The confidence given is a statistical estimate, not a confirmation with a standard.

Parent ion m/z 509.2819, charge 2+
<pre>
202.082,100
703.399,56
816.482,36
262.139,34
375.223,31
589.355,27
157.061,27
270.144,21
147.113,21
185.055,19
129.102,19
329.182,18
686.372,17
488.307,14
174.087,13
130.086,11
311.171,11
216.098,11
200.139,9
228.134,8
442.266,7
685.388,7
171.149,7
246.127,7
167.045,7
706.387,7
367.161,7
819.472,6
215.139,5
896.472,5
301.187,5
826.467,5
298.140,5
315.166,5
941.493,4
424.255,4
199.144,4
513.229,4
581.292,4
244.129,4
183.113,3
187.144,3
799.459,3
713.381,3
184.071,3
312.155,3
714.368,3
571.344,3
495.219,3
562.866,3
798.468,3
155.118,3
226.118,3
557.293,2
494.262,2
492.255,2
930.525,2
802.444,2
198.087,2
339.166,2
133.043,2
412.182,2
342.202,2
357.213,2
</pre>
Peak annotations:
mz,ion
129.102,y1-H2O
130.086,y1-NH3
147.113,y1
174.087,a2
184.071,b2-H2O
185.055,b2-NH3
187.144,TL-CO internal
198.087,NT-H2O internal
200.139,NI-CO internal
202.082,b2
215.139,TL internal
216.098,NT internal
228.134,NI internal
244.129,y2-H2O
262.139,y2
298.140,b3-NH3
311.171,INT-H2O internal
315.166,b3
329.182,INT internal
342.202,LLD internal
357.213,y3-H2O
375.223,y3
412.182,b4-NH3
442.266,INTL internal
488.307,y4
513.229,b5-NH3
571.344,y5-H2O
589.355,y5
685.388,y6-H2O
686.372,y6-NH3
703.399,y6
798.468,y7-H2O
799.459,y7-NH3
816.482,y7
930.525,y8
Proposed peptide: SNINTLLDK
How sure: secure
Mods: none
Mass error: -1.0 ppm
Matched intensity: 77%
Bonds covered: 8 of 8
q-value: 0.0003

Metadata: Protease used: trypsin. How were the spectra acquired? On Orbitrap Exploris 480, using HCD.